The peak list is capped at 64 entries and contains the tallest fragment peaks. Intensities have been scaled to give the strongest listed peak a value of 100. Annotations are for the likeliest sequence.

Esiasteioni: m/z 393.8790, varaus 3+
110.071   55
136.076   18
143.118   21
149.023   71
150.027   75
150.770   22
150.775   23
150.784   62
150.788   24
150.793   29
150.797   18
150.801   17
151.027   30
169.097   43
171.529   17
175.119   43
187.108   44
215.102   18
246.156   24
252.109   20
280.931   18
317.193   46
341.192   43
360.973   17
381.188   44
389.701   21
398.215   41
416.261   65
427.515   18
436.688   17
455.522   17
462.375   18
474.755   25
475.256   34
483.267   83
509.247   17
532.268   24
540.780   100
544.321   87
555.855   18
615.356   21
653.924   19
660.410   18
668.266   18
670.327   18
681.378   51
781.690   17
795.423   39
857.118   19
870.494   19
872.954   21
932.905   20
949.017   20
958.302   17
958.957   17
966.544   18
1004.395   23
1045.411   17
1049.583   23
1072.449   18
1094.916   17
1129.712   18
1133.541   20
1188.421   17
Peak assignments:
y1	175.119
y2	246.156
y3	317.193
y4	416.261
y5	544.321
y6	681.378
y6(2+)	341.192
y7	795.423
y7(2+)	398.215
y9(2+)	483.267
y10(2+)	540.780
b2	215.102
y7-NH3(2+)	389.701
y9-NH3(2+)	474.755
y10-NH3(2+)	532.268
a2	187.108
int. NH	252.109
immonium H	110.071
Top candidate: VDGINHQVAAR
Match probability: 0.99
Molecular formula: C49H82N18O16 | Theoretical neutral mass: 1178.6156 Da | Mass error: -0.4 ppm | Cleavages seen: 9 of 10 | From protein: Aminopeptidase N (CHLRE_17g736650v5, A0A2K3CRF7) | Protein's organism: Chlamydomonas reinhardtii | Measured neutral mass: 1178.615 Da | Order not fixed by the main ion series: G3-I4

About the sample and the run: Sampled organism(s): Chlamydomonas reinhardtii. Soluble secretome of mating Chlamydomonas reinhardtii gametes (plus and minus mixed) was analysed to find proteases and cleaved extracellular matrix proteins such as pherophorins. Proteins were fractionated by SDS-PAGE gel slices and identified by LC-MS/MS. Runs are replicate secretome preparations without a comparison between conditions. Experimental condition: material: soluble secretome of mating gametes; extract: SDS-PAGE gel slice, tryptic digest. Proteolytic enzyme: trypsin. Mass spectrometer used: Orbitrap Fusion.